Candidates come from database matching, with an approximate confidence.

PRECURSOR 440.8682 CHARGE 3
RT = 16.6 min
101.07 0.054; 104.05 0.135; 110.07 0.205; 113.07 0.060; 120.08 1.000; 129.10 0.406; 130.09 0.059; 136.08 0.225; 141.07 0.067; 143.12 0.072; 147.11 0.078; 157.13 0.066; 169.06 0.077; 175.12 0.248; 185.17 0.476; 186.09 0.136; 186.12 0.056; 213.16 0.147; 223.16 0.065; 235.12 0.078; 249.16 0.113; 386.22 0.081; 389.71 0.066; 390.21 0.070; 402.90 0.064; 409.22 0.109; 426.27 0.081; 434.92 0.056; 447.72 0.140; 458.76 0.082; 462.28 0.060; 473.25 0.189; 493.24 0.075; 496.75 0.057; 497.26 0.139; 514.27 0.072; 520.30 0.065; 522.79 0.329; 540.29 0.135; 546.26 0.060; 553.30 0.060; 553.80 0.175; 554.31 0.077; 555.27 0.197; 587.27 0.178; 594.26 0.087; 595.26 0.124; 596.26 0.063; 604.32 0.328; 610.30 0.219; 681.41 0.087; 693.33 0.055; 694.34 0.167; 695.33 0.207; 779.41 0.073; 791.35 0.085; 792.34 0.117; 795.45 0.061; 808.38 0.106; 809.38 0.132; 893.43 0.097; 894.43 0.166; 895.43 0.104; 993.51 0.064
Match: FGMDM(ox)IHSPNR, 0.75 / FGM(ox)DMIHSPNR, 0.25
The site of the modification is ambiguous.
From protein: NADH-quinone oxidoreductase subunit G 2 (DEACI_0614, A0A8S0VWC8); Organism: Acididesulfobacillus acetoxydans; Observed mass: 1319.583 Da
Fragment assignments for the leading candidate:
101.07 0.054 = unassigned; 104.05 0.135 = immonium M; 110.07 0.205 = immonium H; 113.07 0.060 = unassigned; 120.08 1.000 = immonium F; 129.10 0.406 = unassigned; 130.09 0.059 = unassigned; 136.08 0.225 = unassigned; 141.07 0.067 = unassigned; 143.12 0.072 = unassigned; 147.11 0.078 = unassigned; 157.13 0.066 = unassigned; 169.06 0.077 = unassigned; 175.12 0.248 = y1; 185.17 0.476 = unassigned; 186.09 0.136 = unassigned; 186.12 0.056 = unassigned; 213.16 0.147 = unassigned; 223.16 0.065 = unassigned; 235.12 0.078 = unassigned; 249.16 0.113 = unassigned; 386.22 0.081 = y3; 389.71 0.066 = unassigned; 390.21 0.070 = unassigned; 402.90 0.064 = unassigned; 409.22 0.109 = unassigned; 426.27 0.081 = unassigned; 434.92 0.056 = unassigned; 447.72 0.140 = unassigned; 458.76 0.082 = unassigned; 462.28 0.060 = unassigned; 473.25 0.189 = y4; 493.24 0.075 = y8++; 496.75 0.057 = unassigned; 497.26 0.139 = unassigned; 514.27 0.072 = unassigned; 520.30 0.065 = unassigned; 522.79 0.329 = unassigned; 540.29 0.135 = unassigned; 546.26 0.060 = unassigned; 553.30 0.060 = unassigned; 553.80 0.175 = unassigned; 554.31 0.077 = unassigned; 555.27 0.197 = y10-CH4SO++; 587.27 0.178 = y10++; 594.26 0.087 = unassigned; 595.26 0.124 = unassigned; 596.26 0.063 = unassigned; 604.32 0.328 = unassigned; 610.30 0.219 = y5; 681.41 0.087 = unassigned; 693.33 0.055 = unassigned; 694.34 0.167 = unassigned; 695.33 0.207 = unassigned; 779.41 0.073 = unassigned; 791.35 0.085 = unassigned; 792.34 0.117 = unassigned; 795.45 0.061 = unassigned; 808.38 0.106 = unassigned; 809.38 0.132 = unassigned; 893.43 0.097 = unassigned; 894.43 0.166 = unassigned; 895.43 0.104 = unassigned; 993.51 0.064 = unassigned

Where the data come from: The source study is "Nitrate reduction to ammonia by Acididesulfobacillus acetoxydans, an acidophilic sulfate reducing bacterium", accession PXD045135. organism=Acididesulfobacillus acetoxydans. Digestion enzyme: trypsin. Setup: Orbitrap Exploris 480, HCD.